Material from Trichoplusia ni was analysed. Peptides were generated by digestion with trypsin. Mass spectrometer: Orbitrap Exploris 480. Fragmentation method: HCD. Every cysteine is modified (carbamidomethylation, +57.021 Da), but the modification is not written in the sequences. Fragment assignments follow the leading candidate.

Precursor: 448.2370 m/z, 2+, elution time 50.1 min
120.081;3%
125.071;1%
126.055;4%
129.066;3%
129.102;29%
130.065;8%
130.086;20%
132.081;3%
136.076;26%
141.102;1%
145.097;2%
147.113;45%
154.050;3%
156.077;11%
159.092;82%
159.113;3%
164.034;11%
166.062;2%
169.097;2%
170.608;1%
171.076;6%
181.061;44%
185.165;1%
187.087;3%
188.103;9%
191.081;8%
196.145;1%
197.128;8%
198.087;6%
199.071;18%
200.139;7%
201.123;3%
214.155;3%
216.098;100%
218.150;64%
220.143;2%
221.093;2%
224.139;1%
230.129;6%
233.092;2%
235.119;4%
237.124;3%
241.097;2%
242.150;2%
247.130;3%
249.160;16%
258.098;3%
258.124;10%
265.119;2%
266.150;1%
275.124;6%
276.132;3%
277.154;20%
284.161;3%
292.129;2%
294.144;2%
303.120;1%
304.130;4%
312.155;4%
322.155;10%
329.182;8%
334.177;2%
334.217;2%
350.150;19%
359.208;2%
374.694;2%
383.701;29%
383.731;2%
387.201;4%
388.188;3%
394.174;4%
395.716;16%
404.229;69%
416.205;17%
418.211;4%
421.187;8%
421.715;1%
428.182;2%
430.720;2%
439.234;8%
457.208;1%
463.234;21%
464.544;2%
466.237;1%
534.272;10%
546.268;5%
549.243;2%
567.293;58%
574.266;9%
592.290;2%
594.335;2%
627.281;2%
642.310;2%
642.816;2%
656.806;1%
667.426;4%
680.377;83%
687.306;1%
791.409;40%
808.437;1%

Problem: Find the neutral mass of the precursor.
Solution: Computed: 894.459 Da. Method: (m/z − 1.00728) × 2.

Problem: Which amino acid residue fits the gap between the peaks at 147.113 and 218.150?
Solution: Measured gap 71.037 versus residue mass 71.037: a match to alanine (A).

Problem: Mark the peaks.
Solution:
  129.102 y1-H2O+
  130.086 y1-NH3+
  136.076 Y immonium
  147.113 y1+
  159.092 W immonium
  188.103 a2+
  198.087 b2-H2O+
  199.071 b2-NH3+
  200.139 y2-H2O+
  201.123 y2-NH3+
  214.155 int QL-CO
  216.098 b2+
  218.150 y2+
  230.129 int WA-CO
  242.150 int QL
  249.160 int LY-CO
  258.124 int WA
  277.154 int LY
  312.155 b3-NH3+
  322.155 int YW-CO
  329.182 b3+
  350.150 int YW
  387.201 y3-NH3+
  404.229 y3+
  421.187 int YWA
  439.234 precursor-H2O++
  463.234 int LYW
  534.272 int LYWA
  567.293 y4+
  680.377 y5+
  791.409 y6-NH3+
  808.437 y6+

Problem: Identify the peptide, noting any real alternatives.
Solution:
1. SQLYWAK, 99%

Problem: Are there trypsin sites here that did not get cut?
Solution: Zero.